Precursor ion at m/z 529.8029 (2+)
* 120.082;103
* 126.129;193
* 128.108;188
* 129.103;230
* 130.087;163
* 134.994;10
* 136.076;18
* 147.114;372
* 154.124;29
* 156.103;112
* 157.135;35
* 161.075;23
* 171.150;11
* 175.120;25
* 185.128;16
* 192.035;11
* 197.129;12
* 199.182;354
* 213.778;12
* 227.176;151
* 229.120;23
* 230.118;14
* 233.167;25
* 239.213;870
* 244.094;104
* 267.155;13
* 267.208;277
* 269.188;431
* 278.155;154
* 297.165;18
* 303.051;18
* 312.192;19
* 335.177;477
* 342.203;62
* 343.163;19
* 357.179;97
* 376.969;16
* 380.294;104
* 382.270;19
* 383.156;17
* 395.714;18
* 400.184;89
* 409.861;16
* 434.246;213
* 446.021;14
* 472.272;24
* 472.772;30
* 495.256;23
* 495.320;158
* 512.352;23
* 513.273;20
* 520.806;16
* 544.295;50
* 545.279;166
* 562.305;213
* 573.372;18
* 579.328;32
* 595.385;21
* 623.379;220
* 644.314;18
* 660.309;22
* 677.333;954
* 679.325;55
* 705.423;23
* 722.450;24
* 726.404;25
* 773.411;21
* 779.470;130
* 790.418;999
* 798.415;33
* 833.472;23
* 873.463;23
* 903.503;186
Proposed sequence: (+42.01)-LLLDQVGMK
Posterior probability: 0.99
PTMs: acetylation on the N-terminus
Formula: C47H83N11O14S
Calculated monoisotopic mass: 1057.5842 Da
Intensity explained: 66%
Bond coverage: 8 of 8
From protein: Natural cytotoxicity triggering receptor 3 ligand 1 (NCR3LG1, Q68D85)
Organism: Homo sapiens
Precursor neutral mass: 1057.591 Da
Annotated peaks: 128.108 (a_1), 129.103 (y_1-H2O), 130.087 (y_1-NH3), 147.114 (y_1), 156.103 (b_1), 199.182 (internal LL-CO), 227.176 (internal LL), 229.120 (internal LD), 244.094 (internal DQ), 269.188 (b_2), 278.155 (y_2), 335.177 (y_3), 342.203 (internal LLD), 343.163 (internal DQV), 357.179 (internal LDQ), 382.270 (b_3), 395.714 (y_7++), 400.184 (internal DQVG), 434.246 (y_4), 545.279 (y_5-NH3), 562.305 (y_5), 660.309 (y_6-NH3), 677.333 (y_6), 790.418 (y_7), 903.503 (y_8)

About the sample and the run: Taxon: Homo sapiens. Proteins were cut into peptides with trypsin. Fragmentation by HCD.